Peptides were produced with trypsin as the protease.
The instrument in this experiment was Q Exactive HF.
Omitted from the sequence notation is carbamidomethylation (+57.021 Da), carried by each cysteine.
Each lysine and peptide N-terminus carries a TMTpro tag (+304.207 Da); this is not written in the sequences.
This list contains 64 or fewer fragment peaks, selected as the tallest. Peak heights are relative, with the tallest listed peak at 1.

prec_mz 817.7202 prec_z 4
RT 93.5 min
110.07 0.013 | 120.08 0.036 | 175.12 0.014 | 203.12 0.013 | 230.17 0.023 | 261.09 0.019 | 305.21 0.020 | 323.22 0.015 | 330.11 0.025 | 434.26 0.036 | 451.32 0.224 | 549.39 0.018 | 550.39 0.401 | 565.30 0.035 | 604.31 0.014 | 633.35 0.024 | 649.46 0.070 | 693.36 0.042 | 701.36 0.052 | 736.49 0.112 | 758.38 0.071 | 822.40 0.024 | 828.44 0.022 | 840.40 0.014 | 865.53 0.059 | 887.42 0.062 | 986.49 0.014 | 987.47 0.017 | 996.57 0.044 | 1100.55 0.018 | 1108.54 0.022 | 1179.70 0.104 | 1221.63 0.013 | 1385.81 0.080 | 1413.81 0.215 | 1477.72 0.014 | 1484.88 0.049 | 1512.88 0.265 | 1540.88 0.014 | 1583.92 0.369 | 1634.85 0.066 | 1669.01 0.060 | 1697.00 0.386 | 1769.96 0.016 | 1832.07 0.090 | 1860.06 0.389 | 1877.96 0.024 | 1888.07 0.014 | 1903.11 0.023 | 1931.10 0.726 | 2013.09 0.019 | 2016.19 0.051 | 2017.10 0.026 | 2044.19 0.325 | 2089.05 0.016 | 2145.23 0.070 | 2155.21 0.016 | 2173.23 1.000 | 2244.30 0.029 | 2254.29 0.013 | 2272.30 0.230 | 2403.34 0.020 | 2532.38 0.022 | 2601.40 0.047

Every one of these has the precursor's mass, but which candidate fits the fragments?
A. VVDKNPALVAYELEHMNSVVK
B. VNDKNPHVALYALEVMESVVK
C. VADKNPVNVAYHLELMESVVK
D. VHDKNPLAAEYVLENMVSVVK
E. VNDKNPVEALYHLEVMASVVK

Option B. Per candidate, the matched b and y ions number 5 for A, 19 for B, 9 for C, 5 for D and 8 for E.

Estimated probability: 0.99
Annotation: y1 (451.32); y2 (550.39); y3 (649.46); y4 (736.49); y5 (865.53); y6 (996.57); b3 (633.35); b5 (1179.70); b7 (1413.81); b8 (1512.88); b9 (1583.92); b10 (1697.00); b11 (1860.06); b12 (1931.10); b13 (2044.19); b14 (2173.23); b15 (2272.30); b16 (2403.34); b17 (2532.38); b14-H2O (2155.21); b15-H2O (2254.29); b18-H2O (2601.40); a7 (1385.81); a8 (1484.88); a10 (1669.01); a11 (1832.07); a12 (1903.11); a13 (2016.19); a14 (2145.23); a15 (2244.30); internal-ME (261.09); imm(H) (110.07); intact tag (305.21)